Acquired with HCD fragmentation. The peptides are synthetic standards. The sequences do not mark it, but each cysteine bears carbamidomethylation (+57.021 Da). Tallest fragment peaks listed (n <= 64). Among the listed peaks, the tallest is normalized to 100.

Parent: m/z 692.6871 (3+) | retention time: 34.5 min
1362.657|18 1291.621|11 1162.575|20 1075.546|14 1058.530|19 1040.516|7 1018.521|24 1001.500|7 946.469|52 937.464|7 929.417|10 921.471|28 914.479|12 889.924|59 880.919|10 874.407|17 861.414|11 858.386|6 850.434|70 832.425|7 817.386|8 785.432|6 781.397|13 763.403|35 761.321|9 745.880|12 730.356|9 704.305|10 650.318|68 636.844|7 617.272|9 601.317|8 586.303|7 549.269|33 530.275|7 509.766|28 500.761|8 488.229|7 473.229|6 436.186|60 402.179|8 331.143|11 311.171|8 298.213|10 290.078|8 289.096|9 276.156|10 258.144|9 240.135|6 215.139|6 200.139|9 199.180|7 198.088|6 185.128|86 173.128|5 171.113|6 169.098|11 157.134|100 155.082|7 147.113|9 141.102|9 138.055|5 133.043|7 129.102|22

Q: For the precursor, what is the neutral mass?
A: That works out to 2075.039 Da: (m/z − 1.00728) × 3.

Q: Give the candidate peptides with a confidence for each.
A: ALLGCAKAESGPASLTICEK (99%)

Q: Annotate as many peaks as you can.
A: 147.113 = y1, 276.156 = y2, 436.186 = y3, 549.269 = y4, 650.318 = y5, 763.403 = y6, 850.434 = y7, 921.471 = y8, 1018.521 = y9, 509.766 = y9++, 1075.546 = y10, 1162.575 = y11, 1291.621 = y12, 1362.657 = y13, 745.880 = y14++, 781.397 = y15++, 861.414 = y16++, 889.924 = y17++, 946.469 = y18++, 185.128 = b2, 298.213 = b3, 586.303 = b6, 785.432 = b8, 914.479 = b9, 1001.500 = b10, 1058.530 = b11, 129.102 = y1-H2O, 258.144 = y2-H2O, 832.425 = y7-H2O, 500.761 = y9-H2O++, 880.919 = y17-H2O++, 937.464 = y18-H2O++, 1040.516 = b11-H2O, 157.134 = a2, 141.102 = int(PA-CO), 155.082 = int(GP), 169.098 = int(PA), 171.113 = int(LG), 200.139 = int(AK), 215.139 = int(LT), 289.096 = int(GCA), 290.078 = int(CE), 331.143 = int(LGC), 402.179 = int(LGCA), 133.043 = immonium C(cam)

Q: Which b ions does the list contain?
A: b2, b3, b6, b8, b9, b10 and b11.